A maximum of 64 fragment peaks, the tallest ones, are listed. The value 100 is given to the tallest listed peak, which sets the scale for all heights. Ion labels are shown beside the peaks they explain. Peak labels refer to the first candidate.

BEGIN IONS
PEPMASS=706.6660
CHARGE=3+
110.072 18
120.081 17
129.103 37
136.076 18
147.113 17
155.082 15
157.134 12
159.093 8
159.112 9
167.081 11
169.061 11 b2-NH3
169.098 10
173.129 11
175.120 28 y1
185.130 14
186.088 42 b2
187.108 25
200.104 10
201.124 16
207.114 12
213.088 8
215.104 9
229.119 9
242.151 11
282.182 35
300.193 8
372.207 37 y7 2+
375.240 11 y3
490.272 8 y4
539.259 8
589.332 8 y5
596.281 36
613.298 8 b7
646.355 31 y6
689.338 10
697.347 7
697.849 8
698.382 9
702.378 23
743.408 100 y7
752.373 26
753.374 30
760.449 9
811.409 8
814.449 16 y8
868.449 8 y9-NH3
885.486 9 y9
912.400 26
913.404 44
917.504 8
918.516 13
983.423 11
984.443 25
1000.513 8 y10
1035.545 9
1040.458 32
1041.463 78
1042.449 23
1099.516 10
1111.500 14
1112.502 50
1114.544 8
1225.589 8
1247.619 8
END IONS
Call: GQVGGDVNVEM(+31.99)DAAPGVDLSR, 85%
Error: +3.1 ppm | Bonds covered: 11 of 20 | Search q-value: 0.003

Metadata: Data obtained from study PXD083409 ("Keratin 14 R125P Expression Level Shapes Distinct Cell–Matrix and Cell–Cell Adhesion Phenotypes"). Organism: Homo sapiens. The sample: material: integrin adhesion complexes from keratinocytes; time: 72 h culture; extract: DTBP-crosslinked integrin adhesion complex isolation, in-gel trypsin digestion. Proteins were digested with trypsin. Instrument = Q Exactive HF.